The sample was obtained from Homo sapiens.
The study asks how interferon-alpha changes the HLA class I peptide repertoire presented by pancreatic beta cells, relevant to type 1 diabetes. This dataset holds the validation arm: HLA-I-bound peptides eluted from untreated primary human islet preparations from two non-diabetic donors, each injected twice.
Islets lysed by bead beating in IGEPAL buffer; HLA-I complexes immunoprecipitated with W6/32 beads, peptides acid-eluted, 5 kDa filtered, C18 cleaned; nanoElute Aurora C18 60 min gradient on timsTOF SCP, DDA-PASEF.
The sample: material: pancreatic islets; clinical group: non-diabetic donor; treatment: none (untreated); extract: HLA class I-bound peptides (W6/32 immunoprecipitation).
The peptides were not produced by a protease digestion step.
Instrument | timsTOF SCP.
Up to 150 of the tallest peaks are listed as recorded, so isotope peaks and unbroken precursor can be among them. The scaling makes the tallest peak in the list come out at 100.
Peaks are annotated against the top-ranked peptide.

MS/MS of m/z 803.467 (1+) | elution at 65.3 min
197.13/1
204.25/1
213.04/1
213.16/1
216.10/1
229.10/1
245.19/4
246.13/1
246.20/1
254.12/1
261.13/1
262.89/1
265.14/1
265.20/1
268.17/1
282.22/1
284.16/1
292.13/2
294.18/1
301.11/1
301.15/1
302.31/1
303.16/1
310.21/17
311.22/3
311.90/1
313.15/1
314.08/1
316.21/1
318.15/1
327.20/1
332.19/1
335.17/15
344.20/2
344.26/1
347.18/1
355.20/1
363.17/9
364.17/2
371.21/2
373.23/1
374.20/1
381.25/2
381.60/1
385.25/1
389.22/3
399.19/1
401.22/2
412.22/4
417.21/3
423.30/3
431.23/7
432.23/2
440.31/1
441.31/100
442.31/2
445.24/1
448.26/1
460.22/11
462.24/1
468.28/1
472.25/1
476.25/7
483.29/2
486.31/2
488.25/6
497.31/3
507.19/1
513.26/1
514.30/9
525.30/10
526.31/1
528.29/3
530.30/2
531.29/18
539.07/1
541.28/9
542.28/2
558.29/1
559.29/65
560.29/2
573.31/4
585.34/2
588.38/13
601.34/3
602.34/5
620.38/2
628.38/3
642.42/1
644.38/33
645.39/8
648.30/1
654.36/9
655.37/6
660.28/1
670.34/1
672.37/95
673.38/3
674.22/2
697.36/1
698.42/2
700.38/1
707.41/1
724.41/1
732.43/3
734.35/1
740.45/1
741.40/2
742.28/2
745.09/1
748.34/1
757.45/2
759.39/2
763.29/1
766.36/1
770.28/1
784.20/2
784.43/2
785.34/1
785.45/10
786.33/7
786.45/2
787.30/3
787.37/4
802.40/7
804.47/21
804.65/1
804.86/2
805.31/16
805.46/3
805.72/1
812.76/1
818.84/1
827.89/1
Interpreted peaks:
ion	m/z
y2	245.19
y3	344.26
y4	441.31
y5	588.38
y6	645.39
y7	732.43
b3	216.10
b4	363.17
b5	460.22
b6	559.29
b7	672.37
y4-H2O	423.30
b6-H2O	541.28
b7-H2O	654.36
a4	335.17
a5	432.23
a6	531.29
a7	644.38
p-H2O	785.45
int. PV	197.13
int. VI	213.16
int. SGF	292.13
int. PVI	310.21
int. FPV	344.20
int. GFPV	401.22
y2 13C	246.20
int. PVI 13C	311.22
b4 13C	364.17
y4 13C	442.31
b6-H2O 13C	542.28
b6 13C	560.29
b7-H2O 13C	655.37
b7 13C	673.38
p-H2O 13C	786.45
Matches: {"ASGFPVIL": "good", "SQFPVIL": "speculative"}
Formula: C39H62N8O10
Matched intensity: 68%
Bond coverage: 7 of 7
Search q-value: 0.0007
Precursor neutral mass: 802.460 Da